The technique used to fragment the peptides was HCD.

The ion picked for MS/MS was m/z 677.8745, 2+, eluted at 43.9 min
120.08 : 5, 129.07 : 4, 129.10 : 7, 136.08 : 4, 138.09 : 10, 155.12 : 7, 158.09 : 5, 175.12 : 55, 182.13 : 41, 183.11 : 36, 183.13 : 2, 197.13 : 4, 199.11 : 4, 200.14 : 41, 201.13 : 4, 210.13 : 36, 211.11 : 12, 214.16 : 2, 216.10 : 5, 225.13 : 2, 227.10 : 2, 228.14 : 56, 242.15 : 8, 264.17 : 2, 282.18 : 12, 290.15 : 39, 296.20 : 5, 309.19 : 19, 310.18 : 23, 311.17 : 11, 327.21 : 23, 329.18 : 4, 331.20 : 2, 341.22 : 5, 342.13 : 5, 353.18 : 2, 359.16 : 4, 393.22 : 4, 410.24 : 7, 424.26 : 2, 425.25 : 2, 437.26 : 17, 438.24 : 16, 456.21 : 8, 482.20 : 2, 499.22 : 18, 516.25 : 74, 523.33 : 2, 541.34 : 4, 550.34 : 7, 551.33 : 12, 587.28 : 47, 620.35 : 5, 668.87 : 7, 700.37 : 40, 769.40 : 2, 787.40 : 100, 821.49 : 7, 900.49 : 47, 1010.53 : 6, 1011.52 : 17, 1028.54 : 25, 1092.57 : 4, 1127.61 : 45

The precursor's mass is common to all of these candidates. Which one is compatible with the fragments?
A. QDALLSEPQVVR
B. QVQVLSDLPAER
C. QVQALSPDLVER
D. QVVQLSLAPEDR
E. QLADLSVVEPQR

Select D (QVVQLSLAPEDR). A count of matched b and y ions gives 1 for A, 6 for B, 3 for C, 11 for D and 2 for E.

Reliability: 0.99
Matched peaks: y1 at 175.12, y2 at 290.15, y4 at 516.25, y5 at 587.28, y6 at 700.37, y7 at 787.40, y8 at 900.49, y9 at 1028.54, y10 at 1127.61, b2 at 228.14, b3 at 327.21, y1-NH3 at 158.09, y4-NH3 at 499.22, y7-H2O at 769.40, y9-H2O at 1010.53, y9-NH3 at 1011.52, b2-H2O at 210.13, b2-NH3 at 211.11, b3-H2O at 309.19, b3-NH3 at 310.18, b4-H2O at 437.26, b4-NH3 at 438.24, b5-H2O at 550.34, b5-NH3 at 551.33, b8-H2O at 821.49, a2 at 200.14, p-H2O++ at 668.87, internal LS-H2O at 183.11, internal PE-CO at 199.11, internal LS at 201.13, internal QL-CO at 214.16, internal PE at 227.10, internal QL at 242.15, internal LAP at 282.18, internal QLS-H2O at 311.17, internal QLS at 329.18, internal VQL at 341.22, internal PED at 342.13